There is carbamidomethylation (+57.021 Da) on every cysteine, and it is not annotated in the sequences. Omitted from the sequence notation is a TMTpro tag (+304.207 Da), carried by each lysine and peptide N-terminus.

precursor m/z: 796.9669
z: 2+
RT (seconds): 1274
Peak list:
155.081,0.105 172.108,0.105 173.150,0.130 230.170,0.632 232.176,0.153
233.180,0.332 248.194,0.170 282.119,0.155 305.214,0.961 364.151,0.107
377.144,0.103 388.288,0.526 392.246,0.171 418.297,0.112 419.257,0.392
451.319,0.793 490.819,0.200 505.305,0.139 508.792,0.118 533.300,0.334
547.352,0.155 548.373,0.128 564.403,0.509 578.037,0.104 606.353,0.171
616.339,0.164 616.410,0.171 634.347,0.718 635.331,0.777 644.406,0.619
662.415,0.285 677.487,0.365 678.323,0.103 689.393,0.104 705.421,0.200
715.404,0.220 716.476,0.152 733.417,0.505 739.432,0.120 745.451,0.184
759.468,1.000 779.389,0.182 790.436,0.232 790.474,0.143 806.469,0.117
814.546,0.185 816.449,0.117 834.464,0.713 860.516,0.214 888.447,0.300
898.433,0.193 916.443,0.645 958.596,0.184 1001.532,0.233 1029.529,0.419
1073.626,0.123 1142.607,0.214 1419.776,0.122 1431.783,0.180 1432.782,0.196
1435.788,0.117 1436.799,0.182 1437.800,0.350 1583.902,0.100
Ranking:
* SQDGSHLLK (secure, 99%)
Modifications: only the fixed ones; Calculated mass: 1591.9179 Da; Bonds covered: 7 of 8; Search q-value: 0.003; Organism: Rattus norvegicus; Measured neutral mass: 1591.919 Da
Fragment matches: 451.32 y1; 564.40 y2; 677.49 y3; 814.55 y4; 958.60 y6; 1073.63 y7; 392.25 b1; 635.33 b3; 779.39 b5; 916.44 b6; 1029.53 b7; 1142.61 b8; 898.43 b6-H2O; 888.45 a6; 1001.53 a7; 282.12 int GSH; 305.21 cleaved tag

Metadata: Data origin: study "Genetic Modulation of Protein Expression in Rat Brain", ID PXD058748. Sample: Rattus norvegicus. Recorded for this sample: material: whole brain. Peptides were produced with trypsin as the protease. Instrument and fragmentation method: Orbitrap Fusion, HCD.